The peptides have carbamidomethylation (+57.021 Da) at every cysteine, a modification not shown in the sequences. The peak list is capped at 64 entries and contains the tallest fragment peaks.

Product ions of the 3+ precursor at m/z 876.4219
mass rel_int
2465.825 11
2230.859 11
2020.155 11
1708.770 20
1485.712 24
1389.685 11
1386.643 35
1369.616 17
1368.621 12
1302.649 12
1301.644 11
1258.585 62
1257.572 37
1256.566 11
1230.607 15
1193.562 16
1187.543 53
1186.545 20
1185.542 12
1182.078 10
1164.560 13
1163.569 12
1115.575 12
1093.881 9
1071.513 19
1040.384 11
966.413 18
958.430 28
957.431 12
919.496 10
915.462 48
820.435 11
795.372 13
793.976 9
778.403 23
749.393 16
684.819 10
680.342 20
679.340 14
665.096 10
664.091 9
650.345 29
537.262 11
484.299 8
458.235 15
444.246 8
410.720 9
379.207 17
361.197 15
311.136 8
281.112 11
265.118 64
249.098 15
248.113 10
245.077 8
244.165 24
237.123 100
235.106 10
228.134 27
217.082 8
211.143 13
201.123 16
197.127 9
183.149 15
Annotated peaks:
- 537.262: y5
- 650.345: y6
- 778.403: y7
- 915.462: y8
- 458.235: y8 2+
- 1115.575: y10
- 1230.607: y11
- 1301.644: y12
- 1708.770: y15
- 379.207: b3
- 749.393: b6
- 820.435: b7
- 410.720: b7 2+
- 919.496: b8
- 1163.569: b10
- 248.113: b2-H2O
- 249.098: b2-NH3
- 361.197: b3-H2O
- 1302.649: y12 isotope
Candidate: HQILEQAVEDYADTVHQLSSTSR
Confidence: 90%
Molecular formula: C111H175N33O41 | Precursor error: -7.0 ppm | Matched intensity: 26% | Bond coverage: 12 of 22 | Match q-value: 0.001 | Organism: Dicentrarchus labrax | Observed mass: 2626.244 Da

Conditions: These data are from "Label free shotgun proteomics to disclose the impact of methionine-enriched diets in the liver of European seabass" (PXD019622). Sample species: Dicentrarchus labrax. Sample details: material: liver; time: 85 days of feeding. The proteins were cleaved with trypsin. The experiment used Q Exactive as its mass spectrometer.